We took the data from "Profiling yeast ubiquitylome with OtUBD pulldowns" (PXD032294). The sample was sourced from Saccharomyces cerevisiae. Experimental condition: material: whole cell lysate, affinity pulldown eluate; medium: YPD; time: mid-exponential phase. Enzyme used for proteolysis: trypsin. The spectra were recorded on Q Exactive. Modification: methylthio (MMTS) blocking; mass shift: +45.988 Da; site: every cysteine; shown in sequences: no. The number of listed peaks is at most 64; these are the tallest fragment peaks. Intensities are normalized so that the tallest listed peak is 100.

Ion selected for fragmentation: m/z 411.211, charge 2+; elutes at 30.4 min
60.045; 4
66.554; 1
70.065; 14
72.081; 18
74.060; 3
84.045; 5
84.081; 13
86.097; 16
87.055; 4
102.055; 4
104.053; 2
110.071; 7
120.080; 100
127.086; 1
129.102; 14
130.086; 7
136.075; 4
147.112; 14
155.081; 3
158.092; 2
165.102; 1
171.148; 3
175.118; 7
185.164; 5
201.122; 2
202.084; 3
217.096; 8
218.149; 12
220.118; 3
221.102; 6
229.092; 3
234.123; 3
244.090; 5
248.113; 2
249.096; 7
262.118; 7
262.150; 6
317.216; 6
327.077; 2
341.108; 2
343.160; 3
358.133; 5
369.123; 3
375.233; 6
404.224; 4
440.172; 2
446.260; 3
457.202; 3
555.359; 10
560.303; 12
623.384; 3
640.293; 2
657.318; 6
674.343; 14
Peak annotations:
immonium V	72.08
immonium E-H2O	84.05
immonium K-NH3	84.08
immonium N	87.06
immonium E	102.06
immonium F	120.08
y_1-H2O+	129.10
y_1-NH3+	130.09
y_1+	147.11
y_2-NH3+	201.12
y_2+	218.15
internal NN	229.09
a_2+	234.12
internal NE	244.09
b_2+	262.12
y_3+	317.22
internal NEV	343.16
internal NNE	358.13
y_4+	446.26
internal NNEV	457.20
y_5+	560.30
y_6-NH3+	657.32
y_6+	674.34
Call: FNNEVAK
Estimated confidence: 99%
Calculated monoisotopic mass: 820.4079 Da
Share of listed intensity explained: 65%
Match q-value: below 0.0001
Source protein: Uncharacterized protein YKL063C (YKL063C, P35725)
Protein positions: 107-113
Organism: Saccharomyces cerevisiae
Precursor neutral mass: 820.407 Da
Order not shown by the fragments: none